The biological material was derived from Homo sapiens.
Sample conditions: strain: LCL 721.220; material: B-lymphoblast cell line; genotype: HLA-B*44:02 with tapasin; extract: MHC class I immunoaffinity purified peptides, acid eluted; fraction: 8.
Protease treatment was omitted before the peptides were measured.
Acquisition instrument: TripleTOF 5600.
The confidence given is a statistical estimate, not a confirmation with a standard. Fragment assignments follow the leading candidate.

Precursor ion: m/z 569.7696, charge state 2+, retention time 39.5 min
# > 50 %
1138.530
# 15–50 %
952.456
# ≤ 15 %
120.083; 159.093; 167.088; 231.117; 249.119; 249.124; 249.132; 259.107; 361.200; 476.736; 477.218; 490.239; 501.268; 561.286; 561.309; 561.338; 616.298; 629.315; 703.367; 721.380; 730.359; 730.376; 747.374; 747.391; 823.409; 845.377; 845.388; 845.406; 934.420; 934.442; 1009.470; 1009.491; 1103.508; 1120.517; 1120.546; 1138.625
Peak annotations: Imm-F = 120.083 | Imm-W = 159.093 | a2 = 249.124 | b2-H2O = 259.107 | y2 = 361.200 | y3 = 490.239 | y4-NH3 = 629.315 | y5-NH3 = 730.359 | y5 = 747.391 | y6-NH3 = 845.388 | b7 = 934.442 | y7 = 1009.491 | p = 1138.530
Suggested sequence: EFDTRERW [very high, 99%]
Mods: none
Elemental formula: C50H71N15O16
Precursor mass error: +3.8 ppm
Matched intensity: 63%
Order taken from the database: F2-D3, T4-R5